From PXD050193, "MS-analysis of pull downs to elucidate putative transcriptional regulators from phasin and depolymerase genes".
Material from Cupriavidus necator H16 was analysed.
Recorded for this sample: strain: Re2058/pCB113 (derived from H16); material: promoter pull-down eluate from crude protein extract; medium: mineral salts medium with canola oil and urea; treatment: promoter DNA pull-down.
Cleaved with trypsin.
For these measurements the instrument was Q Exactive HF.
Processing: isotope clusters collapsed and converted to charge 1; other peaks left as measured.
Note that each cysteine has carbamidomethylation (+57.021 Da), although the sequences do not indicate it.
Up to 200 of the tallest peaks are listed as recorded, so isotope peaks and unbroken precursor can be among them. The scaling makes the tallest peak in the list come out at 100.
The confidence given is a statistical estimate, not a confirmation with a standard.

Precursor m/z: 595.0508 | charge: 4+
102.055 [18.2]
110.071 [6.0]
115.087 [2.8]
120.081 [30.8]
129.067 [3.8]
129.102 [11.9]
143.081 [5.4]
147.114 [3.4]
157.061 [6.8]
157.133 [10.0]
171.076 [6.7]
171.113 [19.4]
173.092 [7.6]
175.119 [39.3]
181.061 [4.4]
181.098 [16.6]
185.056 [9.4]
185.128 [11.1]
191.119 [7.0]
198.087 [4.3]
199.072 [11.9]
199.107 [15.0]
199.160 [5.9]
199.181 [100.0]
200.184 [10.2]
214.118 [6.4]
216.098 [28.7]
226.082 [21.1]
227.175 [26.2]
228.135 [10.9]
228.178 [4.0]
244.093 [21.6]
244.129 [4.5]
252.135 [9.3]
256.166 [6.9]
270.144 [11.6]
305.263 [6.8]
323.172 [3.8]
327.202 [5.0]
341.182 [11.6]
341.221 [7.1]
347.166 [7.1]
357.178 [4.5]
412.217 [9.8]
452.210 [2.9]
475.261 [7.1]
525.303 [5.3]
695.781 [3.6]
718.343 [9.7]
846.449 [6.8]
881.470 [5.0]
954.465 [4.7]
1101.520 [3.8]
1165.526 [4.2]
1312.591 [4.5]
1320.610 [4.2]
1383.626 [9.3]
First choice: IINEPTAAALAFGM[+15.9949]DKNEKGDR [99%]
Theoretical neutral mass: 2376.1744 Da
Error: -0.1 ppm
Explained intensity: 84%
Bond coverage: 12 of 21
From protein: Chaperone protein DnaK (dnaK, Q0K757)
Protein positions: 168-189
Precursor neutral mass: 2376.174 Da
Residues the ladder does not order: P5-A9, G13-D15, N17-E18, G20-D21
Interpreted peaks: 102.06 E immonium, 115.09 internal AA-CO, 120.08 F immonium, 143.08 internal AA, 157.13 internal AL-CO, 171.11 internal PT-CO, 173.09 internal TA, 175.12 y1, 181.10 internal PT-H2O, 185.13 internal AL, 199.11 internal PT, 199.18 a2, 200.18 a2 iso1, 214.12 internal AAA, 216.10 internal NE-CO, 226.08 internal NE-H2O, 227.18 b2, 228.14 internal IN, 228.18 b2 iso1, 244.09 internal NE, 244.13 internal DK, 252.14 internal PTA-H2O, 256.17 internal AAL, 270.14 internal PTA, 327.20 internal AAAL, 341.18 internal PTAA, 341.22 b3, 347.17 y3, 357.18 internal INE, 412.22 internal PTAAA, 475.26 y4, 525.30 internal PTAAAL, 718.34 y6, 846.45 y7, 881.47 b9, 954.47 y18++, 1101.52 y10-CH4SO, 1165.53 y10, 1312.59 y11, 1383.63 y12